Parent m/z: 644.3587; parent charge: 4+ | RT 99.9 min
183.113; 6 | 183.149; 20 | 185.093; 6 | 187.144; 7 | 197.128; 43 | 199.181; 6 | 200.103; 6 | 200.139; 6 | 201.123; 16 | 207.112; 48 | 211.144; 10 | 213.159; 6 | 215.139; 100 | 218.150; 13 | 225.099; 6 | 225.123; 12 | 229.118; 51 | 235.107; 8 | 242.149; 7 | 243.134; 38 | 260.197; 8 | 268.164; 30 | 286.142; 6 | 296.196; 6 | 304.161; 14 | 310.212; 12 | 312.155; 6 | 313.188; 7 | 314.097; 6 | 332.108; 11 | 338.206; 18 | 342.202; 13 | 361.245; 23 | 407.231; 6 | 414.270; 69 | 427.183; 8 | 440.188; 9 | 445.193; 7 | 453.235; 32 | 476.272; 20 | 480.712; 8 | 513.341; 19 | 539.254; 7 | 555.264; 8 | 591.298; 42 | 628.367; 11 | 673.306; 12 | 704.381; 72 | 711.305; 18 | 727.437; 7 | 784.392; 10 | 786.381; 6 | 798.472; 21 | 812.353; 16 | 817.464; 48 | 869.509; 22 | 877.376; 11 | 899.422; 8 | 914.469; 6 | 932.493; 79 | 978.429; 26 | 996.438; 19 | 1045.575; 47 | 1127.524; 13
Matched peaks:
* 200.139 = y_2-H2O
* 201.123 = y_2-NH3
* 218.150 = y_2
* 225.099 = b_2
* 242.149 = int(VAA)
* 268.164 = int(LGP)
* 286.142 = int(AVD)
* 296.196 = int(VPV)
* 310.212 = int(PLV)
* 312.155 = int(DVP)
* 414.270 = y_4
* 440.188 = b_5
* 476.272 = y_10-NH3 2+
* 513.341 = y_5
* 539.254 = b_6
* 555.264 = b_12-H2O 2+
* 628.367 = y_6
* 711.305 = b_8
* 727.437 = y_7
* 798.472 = y_8
* 812.353 = b_9
* 869.509 = y_9
* 996.438 = b_11-H2O
* 1127.524 = b_12
Assignment: HSTGGVGDTTTLVLGPLVAAVDVPVAK (prob. 99%)
Calculated mass: 2573.4065 Da | Share of listed intensity explained: 29% | Bond coverage: 13 of 26 | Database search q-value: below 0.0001 | Observed mass: 2573.406 Da | Order taken from the database: H1-S2, T3-G5, G7-D8, T10-L12, V13-V18, P24-V25, A26-K27

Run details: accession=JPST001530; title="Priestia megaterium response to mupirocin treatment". The sample comes from Priestia megaterium NBRC 15308 = ATCC 14581. The peptides result from digestion with trypsin. The mass spectrometer was Q Exactive.